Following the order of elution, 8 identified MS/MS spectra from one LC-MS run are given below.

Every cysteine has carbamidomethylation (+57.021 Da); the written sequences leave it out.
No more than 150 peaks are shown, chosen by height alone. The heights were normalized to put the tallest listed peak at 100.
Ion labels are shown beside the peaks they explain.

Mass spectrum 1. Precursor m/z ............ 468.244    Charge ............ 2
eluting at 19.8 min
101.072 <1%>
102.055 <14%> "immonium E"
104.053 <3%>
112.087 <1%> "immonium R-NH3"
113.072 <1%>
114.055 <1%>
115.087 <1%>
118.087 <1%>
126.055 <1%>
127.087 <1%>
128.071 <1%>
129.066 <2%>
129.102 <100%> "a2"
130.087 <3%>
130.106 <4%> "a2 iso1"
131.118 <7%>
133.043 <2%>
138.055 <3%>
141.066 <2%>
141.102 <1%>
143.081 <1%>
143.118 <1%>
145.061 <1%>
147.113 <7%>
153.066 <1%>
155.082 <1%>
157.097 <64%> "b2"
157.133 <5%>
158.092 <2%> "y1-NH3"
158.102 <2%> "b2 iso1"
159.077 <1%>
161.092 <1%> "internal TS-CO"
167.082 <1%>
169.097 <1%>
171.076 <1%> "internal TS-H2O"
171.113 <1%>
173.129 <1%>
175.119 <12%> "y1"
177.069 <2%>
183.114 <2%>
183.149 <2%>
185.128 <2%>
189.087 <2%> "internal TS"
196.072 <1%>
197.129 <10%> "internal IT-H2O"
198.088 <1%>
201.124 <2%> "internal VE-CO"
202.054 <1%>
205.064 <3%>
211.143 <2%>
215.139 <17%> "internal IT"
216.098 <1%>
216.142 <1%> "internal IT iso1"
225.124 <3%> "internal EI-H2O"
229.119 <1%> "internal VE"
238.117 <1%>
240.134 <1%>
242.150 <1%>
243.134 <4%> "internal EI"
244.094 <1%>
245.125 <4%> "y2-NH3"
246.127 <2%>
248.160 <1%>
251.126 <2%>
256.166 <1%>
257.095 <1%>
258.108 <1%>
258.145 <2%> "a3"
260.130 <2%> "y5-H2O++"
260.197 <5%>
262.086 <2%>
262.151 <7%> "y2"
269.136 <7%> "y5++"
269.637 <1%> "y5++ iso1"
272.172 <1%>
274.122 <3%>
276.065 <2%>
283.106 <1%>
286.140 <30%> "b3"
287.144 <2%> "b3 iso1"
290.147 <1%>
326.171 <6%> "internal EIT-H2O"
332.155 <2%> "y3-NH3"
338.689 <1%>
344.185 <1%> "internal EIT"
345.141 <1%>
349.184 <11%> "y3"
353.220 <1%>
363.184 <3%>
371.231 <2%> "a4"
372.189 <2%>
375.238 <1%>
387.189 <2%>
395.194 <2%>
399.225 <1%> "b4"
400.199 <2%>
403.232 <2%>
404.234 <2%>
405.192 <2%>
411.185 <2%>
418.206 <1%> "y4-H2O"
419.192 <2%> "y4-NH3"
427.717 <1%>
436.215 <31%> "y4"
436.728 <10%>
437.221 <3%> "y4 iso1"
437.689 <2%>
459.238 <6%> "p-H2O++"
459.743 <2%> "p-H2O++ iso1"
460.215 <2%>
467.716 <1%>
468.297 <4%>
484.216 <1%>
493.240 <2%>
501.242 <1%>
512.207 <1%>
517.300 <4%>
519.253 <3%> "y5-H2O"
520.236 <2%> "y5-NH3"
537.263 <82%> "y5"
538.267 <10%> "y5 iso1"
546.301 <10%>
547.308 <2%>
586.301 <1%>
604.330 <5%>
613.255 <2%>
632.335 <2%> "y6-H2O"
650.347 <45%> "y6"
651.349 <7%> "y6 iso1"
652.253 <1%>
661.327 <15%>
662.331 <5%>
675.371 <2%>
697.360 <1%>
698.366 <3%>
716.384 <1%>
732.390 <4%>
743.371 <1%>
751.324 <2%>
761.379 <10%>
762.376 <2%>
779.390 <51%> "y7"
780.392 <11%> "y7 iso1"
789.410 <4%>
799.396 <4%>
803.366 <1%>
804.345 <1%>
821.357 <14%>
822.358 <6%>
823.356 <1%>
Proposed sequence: GVEITSSSR (99%)
Observed mass: 934.473 Da; Stretches of unproven order: G1-V2

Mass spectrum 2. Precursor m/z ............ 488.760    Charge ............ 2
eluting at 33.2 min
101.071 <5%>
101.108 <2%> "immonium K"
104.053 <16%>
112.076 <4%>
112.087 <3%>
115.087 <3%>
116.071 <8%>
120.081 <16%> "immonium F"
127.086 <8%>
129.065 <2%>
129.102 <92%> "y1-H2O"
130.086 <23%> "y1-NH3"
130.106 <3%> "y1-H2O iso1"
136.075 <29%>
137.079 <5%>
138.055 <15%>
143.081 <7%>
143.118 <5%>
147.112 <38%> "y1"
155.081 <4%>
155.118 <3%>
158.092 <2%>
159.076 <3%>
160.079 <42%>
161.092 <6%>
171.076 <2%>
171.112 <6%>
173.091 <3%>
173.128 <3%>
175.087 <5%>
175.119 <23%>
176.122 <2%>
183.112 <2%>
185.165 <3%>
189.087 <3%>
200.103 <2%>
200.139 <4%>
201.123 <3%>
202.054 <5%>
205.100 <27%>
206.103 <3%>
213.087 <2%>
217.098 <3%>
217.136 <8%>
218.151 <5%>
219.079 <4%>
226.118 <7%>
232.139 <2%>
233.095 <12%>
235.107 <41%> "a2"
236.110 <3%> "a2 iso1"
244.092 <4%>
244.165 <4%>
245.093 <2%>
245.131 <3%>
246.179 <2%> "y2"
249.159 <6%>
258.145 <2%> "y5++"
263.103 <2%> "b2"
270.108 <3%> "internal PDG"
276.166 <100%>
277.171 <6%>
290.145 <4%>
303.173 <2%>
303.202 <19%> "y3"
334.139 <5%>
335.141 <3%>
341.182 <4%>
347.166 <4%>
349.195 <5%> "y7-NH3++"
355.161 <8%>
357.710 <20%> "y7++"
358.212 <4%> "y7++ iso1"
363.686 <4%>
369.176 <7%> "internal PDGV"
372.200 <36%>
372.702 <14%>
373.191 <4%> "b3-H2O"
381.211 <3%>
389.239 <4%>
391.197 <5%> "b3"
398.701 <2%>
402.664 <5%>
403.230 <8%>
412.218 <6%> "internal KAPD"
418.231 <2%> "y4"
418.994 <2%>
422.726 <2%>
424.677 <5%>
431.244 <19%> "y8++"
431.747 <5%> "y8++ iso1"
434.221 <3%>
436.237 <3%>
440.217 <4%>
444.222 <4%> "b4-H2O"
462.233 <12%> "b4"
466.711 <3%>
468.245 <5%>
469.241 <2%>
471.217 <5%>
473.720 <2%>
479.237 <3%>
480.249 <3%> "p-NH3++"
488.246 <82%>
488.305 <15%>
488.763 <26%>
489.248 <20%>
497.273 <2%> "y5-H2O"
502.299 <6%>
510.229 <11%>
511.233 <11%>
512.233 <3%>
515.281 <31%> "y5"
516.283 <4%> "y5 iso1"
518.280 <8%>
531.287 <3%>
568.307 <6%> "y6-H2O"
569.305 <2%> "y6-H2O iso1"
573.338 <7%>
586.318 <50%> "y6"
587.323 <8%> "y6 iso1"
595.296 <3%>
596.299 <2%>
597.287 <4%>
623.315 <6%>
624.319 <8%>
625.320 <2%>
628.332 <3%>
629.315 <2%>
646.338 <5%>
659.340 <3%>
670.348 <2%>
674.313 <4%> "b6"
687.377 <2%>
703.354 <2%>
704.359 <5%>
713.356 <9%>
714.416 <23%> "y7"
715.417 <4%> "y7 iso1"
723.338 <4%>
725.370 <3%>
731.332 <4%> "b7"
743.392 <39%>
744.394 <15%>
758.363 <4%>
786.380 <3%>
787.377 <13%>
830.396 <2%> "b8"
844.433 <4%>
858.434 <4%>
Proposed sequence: DFKAPDGVK (99%)
Observed mass: 975.505 Da; Stretches of unproven order: none

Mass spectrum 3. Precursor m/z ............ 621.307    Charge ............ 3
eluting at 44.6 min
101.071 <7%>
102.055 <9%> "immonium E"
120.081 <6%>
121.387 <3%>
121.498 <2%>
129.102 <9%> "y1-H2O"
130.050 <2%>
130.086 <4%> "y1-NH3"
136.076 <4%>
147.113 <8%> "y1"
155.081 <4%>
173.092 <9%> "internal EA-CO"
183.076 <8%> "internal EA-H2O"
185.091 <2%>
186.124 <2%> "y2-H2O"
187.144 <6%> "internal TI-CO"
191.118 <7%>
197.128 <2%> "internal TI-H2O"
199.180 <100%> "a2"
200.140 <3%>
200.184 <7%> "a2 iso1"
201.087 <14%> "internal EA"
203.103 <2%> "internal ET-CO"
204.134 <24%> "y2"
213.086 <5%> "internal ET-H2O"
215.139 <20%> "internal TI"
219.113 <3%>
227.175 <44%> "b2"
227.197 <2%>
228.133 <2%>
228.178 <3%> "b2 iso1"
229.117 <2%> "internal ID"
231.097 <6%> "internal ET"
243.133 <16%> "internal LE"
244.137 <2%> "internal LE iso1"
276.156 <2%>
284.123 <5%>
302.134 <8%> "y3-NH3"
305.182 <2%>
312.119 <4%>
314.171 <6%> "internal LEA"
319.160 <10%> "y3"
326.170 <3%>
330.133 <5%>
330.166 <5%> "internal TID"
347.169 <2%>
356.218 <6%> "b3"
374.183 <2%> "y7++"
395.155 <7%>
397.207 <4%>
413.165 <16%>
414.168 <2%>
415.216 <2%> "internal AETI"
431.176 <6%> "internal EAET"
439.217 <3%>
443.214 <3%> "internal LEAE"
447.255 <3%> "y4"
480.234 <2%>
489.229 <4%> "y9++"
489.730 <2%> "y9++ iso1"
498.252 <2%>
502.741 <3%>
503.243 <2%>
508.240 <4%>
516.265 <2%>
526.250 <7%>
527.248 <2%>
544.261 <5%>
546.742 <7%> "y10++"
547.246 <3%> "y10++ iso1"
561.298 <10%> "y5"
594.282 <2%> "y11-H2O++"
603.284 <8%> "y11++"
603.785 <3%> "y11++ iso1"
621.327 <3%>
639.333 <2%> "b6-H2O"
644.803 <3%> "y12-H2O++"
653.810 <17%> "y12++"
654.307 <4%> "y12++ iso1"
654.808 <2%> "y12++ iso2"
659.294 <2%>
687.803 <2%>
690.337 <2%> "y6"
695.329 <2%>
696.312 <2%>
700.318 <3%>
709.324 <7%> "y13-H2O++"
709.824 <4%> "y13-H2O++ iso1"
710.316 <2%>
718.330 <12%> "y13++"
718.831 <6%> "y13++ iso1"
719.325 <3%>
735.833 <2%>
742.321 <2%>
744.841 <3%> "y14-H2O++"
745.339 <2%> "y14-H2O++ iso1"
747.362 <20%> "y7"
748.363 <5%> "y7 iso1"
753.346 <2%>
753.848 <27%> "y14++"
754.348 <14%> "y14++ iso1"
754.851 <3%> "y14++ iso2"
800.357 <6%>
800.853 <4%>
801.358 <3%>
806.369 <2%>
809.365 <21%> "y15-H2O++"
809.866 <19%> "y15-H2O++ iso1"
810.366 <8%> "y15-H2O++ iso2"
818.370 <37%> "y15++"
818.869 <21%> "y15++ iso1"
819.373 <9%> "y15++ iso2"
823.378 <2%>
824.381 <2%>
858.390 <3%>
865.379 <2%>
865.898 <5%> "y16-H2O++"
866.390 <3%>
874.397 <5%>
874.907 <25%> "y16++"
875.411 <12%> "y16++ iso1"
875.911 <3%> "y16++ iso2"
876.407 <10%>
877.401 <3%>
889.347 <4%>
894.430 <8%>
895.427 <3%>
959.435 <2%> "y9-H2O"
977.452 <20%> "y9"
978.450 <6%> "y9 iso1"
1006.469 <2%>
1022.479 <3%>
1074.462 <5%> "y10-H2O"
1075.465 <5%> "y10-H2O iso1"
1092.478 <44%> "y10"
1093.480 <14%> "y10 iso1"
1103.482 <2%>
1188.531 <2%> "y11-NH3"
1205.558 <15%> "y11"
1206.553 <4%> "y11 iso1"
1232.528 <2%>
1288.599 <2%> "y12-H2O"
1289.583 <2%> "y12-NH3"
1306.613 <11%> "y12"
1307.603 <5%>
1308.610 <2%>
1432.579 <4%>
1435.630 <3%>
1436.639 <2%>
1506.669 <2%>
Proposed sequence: ILEAETIDTEGENKDGK (99%)
Observed mass: 1860.899 Da; Stretches of unproven order: T9-E10

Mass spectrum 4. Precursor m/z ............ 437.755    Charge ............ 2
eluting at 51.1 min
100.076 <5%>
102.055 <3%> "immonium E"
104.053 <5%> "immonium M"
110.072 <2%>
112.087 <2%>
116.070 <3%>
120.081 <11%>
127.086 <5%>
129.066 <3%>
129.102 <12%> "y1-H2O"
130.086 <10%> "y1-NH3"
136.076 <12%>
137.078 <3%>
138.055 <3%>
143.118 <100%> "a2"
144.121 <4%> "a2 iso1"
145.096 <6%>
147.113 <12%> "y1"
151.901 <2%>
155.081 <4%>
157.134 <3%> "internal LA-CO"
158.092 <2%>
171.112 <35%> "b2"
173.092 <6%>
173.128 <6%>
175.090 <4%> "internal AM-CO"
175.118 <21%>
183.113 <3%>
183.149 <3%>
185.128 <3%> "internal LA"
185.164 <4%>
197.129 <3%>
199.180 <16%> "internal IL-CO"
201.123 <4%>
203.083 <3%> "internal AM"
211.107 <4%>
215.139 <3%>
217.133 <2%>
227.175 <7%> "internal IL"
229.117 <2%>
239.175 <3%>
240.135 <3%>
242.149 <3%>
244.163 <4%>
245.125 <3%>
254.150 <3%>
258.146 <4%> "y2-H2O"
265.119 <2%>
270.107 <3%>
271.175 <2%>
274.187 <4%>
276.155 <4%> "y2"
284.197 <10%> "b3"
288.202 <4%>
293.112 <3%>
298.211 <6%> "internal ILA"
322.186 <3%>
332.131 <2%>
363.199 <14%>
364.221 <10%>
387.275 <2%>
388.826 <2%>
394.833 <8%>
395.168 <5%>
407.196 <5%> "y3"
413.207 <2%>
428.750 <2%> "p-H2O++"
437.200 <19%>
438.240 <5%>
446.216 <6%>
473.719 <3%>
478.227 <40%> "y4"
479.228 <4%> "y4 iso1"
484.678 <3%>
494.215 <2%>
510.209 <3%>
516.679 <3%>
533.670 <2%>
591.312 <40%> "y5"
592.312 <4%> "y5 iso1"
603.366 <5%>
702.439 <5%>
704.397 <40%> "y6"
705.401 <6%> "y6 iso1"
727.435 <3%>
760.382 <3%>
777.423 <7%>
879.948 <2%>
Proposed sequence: AVILAMEK (90%)
Observed mass: 873.495 Da; Stretches of unproven order: A1-V2

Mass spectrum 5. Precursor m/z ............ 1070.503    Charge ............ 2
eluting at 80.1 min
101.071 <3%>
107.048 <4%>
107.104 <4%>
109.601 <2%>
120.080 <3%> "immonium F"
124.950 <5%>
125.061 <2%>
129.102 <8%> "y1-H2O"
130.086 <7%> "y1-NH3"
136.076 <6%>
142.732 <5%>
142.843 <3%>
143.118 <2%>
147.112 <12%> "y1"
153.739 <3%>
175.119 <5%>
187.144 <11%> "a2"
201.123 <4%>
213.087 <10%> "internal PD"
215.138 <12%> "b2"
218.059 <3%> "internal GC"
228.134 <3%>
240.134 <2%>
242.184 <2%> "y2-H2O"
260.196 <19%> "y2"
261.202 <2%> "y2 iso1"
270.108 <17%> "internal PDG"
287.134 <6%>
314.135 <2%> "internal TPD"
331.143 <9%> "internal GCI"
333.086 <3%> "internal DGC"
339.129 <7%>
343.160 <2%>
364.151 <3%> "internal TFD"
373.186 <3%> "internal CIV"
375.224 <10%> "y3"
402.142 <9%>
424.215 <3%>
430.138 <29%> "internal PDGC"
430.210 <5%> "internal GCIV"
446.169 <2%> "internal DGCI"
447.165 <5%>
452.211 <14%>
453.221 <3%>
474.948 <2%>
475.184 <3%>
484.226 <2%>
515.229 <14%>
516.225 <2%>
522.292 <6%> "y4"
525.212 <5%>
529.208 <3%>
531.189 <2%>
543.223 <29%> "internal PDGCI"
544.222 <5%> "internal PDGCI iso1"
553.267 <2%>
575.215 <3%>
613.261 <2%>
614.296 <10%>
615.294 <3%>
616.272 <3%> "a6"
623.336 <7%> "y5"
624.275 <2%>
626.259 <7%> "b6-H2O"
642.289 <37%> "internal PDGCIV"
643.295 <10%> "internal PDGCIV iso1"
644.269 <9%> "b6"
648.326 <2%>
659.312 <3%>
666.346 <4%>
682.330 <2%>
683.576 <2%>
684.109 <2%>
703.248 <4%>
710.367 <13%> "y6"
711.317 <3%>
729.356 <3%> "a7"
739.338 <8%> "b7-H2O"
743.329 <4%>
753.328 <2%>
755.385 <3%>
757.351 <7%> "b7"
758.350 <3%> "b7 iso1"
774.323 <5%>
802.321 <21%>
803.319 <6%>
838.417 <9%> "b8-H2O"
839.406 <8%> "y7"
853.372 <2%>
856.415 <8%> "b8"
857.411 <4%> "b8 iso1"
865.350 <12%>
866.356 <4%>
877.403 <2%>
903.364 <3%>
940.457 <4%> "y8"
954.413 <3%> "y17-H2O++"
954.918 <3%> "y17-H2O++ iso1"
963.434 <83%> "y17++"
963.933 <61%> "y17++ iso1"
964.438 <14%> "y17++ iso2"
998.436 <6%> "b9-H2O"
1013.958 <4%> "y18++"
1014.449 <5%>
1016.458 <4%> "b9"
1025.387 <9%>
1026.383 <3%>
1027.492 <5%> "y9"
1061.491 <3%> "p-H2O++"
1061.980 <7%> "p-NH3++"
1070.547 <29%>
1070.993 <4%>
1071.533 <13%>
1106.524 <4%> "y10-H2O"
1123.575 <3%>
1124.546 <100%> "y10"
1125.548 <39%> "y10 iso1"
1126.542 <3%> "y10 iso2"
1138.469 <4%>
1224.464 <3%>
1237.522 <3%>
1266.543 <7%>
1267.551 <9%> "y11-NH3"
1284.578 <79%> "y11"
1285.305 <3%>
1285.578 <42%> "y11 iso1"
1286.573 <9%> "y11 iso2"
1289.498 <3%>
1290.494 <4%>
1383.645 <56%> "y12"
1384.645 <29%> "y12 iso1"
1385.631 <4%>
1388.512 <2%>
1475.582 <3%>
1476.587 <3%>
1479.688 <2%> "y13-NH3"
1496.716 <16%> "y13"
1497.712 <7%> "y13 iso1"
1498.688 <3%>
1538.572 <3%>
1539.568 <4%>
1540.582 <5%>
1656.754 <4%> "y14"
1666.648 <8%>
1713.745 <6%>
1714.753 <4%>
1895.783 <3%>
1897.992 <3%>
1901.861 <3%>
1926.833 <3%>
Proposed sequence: LTPDGCIVCPSTESTFDLK (99%)
Observed mass: 2138.991 Da; Stretches of unproven order: P3-G5

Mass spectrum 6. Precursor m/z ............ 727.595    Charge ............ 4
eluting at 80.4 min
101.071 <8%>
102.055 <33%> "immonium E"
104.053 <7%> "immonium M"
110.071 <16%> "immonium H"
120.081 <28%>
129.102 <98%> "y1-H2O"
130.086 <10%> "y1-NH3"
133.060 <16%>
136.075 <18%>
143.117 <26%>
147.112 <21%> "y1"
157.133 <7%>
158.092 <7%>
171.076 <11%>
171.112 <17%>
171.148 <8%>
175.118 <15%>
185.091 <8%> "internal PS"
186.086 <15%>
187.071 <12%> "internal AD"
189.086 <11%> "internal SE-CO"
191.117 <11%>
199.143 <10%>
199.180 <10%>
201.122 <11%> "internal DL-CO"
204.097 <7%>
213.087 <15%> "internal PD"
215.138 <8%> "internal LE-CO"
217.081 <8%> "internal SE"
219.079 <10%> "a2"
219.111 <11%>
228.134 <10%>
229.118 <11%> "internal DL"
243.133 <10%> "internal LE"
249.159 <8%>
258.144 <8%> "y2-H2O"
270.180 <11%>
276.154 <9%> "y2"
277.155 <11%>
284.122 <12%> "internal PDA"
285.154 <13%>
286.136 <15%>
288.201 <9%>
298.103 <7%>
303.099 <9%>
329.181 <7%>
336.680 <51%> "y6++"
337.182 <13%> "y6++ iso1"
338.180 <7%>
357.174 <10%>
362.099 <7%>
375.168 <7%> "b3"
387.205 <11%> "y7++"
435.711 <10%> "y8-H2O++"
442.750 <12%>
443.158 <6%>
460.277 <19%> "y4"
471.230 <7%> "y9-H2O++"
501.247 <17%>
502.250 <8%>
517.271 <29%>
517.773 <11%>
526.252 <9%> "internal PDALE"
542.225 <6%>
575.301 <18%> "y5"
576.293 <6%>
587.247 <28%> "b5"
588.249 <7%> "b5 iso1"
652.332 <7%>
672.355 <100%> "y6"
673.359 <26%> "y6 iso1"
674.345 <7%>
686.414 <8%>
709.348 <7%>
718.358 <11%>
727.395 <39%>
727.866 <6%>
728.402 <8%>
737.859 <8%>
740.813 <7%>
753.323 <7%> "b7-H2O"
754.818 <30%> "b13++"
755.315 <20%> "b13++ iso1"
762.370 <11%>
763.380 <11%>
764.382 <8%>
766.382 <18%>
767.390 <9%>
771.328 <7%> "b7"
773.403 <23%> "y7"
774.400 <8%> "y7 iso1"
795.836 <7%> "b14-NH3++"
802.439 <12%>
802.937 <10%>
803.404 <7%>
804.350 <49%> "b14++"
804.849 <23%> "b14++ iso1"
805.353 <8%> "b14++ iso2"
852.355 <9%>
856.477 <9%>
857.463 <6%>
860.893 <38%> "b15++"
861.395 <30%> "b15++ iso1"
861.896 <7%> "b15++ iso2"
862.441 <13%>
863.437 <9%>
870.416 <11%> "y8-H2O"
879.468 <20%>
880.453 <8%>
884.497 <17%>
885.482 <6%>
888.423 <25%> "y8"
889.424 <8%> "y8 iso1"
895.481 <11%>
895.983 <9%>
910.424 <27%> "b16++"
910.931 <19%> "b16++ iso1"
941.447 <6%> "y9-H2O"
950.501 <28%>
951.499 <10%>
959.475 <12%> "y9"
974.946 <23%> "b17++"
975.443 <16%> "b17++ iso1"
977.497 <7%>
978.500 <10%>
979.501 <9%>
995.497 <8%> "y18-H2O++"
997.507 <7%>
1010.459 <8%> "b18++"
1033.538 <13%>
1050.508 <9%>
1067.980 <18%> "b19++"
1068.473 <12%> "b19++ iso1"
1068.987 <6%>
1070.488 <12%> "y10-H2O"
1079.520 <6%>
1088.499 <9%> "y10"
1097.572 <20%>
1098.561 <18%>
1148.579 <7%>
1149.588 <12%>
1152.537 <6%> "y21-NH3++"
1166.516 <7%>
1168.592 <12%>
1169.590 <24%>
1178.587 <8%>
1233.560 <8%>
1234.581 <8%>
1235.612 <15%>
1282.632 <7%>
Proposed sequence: DMKPDPSENEDLHVLVEADTPDALEK (99%)
Observed mass: 2906.351 Da; Stretches of unproven order: D1-K3, P4-D5, P6-S7, E8-H13, A23-L24

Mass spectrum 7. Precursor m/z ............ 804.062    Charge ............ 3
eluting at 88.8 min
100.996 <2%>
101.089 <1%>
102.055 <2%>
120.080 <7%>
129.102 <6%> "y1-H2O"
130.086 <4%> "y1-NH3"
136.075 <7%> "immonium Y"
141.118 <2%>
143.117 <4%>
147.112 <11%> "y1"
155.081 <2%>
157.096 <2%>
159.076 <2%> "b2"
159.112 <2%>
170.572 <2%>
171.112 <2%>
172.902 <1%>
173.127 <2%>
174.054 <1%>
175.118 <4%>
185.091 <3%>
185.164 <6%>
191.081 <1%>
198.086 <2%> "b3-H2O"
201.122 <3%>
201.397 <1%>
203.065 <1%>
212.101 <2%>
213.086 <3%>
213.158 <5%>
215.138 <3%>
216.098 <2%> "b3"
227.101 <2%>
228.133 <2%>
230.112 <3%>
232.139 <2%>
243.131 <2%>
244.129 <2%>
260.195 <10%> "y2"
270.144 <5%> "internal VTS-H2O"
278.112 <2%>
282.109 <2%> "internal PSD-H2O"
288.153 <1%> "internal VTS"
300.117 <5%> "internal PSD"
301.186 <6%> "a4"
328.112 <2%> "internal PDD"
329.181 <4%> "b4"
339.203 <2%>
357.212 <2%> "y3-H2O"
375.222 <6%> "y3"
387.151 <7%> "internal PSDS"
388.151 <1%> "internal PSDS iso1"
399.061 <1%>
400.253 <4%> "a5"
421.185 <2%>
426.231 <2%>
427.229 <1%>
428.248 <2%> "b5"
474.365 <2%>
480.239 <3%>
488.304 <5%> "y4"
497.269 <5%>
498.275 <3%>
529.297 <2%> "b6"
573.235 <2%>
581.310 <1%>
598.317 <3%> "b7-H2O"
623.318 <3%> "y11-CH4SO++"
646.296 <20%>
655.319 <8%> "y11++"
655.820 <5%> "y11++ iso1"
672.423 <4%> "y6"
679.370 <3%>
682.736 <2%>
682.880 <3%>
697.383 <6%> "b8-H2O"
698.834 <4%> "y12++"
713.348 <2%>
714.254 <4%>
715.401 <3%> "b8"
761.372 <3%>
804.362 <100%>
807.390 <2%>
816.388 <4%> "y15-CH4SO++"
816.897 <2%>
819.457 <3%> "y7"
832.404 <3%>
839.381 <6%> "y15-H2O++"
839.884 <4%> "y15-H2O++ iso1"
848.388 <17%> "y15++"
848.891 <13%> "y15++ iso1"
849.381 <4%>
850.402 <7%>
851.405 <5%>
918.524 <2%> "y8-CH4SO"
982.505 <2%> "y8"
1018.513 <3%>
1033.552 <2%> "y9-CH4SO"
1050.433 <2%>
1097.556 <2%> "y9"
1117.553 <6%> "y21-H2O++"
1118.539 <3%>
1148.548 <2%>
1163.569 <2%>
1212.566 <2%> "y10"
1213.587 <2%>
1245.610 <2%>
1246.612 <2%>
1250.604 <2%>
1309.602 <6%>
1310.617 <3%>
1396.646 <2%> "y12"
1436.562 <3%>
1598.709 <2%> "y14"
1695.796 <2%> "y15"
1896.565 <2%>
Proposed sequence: GTGIVTSVPSDSPDDYM[Oxidation]ALLDLK (99%)
Observed mass: 2409.164 Da; Stretches of unproven order: G1-T2, S7-V8, S10-D11, A18-L19

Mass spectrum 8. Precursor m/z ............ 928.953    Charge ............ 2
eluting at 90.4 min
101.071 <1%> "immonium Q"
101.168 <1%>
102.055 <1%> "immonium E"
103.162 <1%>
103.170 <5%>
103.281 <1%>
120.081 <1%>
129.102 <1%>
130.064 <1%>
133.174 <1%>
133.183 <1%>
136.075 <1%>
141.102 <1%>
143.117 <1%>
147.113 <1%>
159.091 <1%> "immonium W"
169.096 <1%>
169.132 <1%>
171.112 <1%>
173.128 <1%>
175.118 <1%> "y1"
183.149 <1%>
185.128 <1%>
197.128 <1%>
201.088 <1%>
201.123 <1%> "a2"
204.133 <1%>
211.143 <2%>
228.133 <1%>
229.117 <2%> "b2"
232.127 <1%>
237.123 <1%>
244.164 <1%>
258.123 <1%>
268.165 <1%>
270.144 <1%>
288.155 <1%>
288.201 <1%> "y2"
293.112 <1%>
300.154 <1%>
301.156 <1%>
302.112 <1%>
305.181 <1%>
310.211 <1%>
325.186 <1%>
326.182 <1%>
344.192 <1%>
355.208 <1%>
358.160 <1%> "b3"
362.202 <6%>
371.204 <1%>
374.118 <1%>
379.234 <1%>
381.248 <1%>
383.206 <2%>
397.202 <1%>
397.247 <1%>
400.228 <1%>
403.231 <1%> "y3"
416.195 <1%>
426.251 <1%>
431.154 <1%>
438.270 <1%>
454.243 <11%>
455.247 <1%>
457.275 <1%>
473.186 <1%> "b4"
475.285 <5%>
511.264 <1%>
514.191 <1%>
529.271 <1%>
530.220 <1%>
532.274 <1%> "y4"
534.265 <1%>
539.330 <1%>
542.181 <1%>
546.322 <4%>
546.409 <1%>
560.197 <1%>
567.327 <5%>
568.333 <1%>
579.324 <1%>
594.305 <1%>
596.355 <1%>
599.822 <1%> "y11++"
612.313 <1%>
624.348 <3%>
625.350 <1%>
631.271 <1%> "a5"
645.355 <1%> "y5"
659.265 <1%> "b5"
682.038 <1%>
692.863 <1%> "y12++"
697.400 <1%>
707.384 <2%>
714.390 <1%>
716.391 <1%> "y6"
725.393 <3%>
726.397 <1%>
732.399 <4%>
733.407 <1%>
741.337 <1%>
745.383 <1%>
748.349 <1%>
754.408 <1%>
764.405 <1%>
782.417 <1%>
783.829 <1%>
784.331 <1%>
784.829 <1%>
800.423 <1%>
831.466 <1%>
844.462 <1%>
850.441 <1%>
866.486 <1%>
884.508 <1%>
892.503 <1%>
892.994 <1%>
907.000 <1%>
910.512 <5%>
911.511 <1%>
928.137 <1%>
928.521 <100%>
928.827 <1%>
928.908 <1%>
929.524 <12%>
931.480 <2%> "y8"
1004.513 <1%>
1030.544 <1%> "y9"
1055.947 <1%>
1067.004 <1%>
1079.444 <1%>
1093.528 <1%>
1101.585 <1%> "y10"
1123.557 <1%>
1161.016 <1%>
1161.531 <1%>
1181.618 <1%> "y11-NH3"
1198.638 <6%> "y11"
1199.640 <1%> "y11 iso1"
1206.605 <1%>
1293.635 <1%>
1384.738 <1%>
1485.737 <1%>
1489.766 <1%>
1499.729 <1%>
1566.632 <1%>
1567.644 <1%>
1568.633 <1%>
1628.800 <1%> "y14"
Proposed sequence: VEEDWPAVSQALEDIR (99%)
Observed mass: 1855.891 Da; Stretches of unproven order: V1-E2, S9-Q10

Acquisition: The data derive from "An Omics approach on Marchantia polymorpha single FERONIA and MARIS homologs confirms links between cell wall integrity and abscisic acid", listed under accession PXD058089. The sample was obtained from Marchantia polymorpha. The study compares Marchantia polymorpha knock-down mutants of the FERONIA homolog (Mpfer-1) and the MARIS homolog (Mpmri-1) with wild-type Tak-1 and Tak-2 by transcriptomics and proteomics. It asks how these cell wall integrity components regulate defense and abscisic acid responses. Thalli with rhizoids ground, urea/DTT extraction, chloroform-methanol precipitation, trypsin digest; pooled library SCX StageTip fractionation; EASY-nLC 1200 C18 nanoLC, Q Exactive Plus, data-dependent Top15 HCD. Sample details: run type: fraction series; material: thallus with rhizoids; pooled conditions: Tak-1, Tak-2, Mpfer-1, Mpmri-1; extract: strong cation exchange fractionation; fraction: SCX fraction 5. Digested with trypsin. The spectra come from Q Exactive Plus, and fragmentation was by HCD.